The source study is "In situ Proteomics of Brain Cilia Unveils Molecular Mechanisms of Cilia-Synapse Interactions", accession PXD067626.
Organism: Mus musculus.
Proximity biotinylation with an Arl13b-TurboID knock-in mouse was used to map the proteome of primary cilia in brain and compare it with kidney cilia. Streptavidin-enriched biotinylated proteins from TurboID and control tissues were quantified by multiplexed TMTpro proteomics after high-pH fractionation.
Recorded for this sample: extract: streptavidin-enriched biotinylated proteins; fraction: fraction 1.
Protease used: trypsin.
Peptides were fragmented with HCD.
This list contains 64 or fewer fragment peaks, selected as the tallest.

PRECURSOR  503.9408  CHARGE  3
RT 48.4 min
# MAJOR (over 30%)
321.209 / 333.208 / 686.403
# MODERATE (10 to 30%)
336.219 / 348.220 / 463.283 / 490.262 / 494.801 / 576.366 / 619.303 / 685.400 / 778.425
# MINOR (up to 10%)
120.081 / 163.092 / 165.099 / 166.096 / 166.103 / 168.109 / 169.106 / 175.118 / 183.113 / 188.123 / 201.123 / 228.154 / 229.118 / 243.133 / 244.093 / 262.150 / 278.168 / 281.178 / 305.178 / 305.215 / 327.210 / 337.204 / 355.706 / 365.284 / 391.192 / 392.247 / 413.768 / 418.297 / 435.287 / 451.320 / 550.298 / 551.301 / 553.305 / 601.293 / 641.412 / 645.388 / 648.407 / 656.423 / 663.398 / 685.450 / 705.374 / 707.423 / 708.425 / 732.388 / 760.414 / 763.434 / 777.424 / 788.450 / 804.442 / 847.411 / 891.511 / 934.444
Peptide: [TMTpro]-SAISDIEVESR (0.99)
Molecular formula: C57[13C]7H109N15[15N]2O24 | Error: -0.1 ppm | Explained intensity: 29% | Backbone bonds with an ion: 10 of 10 | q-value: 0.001 | From protein: Valine--tRNA ligase, mitochondrial (Vars2, Q3U2A8) | Location: 285-295 | Residues the ladder does not order: none
Peaks accounted for: {"175.118": "y1", "262.150": "y2", "391.192": "y3", "490.262": "y4", "619.303": "y5", "732.388": "y6", "847.411": "y7", "934.444": "y8", "392.247": "b1", "463.283": "b2", "576.366": "b3", "663.398": "b4", "778.425": "b5", "891.511": "b6", "601.293": "y5-H2O", "645.388": "b4-H2O", "760.414": "b5-H2O", "435.287": "a2", "305.215": "tag ion"}